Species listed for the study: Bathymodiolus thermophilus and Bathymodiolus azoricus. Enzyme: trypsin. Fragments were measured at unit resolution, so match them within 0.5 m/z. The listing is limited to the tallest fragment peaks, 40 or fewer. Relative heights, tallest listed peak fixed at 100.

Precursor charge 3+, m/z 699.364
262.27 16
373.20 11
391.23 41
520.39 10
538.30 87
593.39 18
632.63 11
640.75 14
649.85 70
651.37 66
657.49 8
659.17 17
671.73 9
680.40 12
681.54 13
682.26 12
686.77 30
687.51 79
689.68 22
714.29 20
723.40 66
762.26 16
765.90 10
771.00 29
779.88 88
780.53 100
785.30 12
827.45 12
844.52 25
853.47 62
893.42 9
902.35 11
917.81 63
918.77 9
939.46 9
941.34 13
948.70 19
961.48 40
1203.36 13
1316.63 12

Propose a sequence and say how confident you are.
SILETLKEDSSIEIFESR (99%)

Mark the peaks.
y2+ at 262.27 | y3-H2O+ at 373.20 | y3+ at 391.23 | y4+ at 538.30 | b11-H2O++ at 593.39 | b12-H2O++ at 649.85 | y5+ at 651.37 | b6+ at 657.49 | b12++ at 659.17 | b13++ at 723.40 | b14-H2O++ at 771.00 | b14++ at 779.88 | y14++ at 827.45 | b15-H2O++ at 844.52 | b15++ at 853.47 | y7+ at 893.42 | b16++ at 917.81 | y16++ at 948.70 | b17++ at 961.48 | b12+ at 1316.63

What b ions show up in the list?
b6, b12, b13, b14, b15, b16 and b17.

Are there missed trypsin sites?
Number missed: 1, directly after K7.

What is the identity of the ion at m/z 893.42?
At m/z 893.42: y7+, corresponding to the last 7 residues (IEIFESR), charge 1+.

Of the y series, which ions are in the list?
y2, y3, y4, y5, y7, y14 and y16.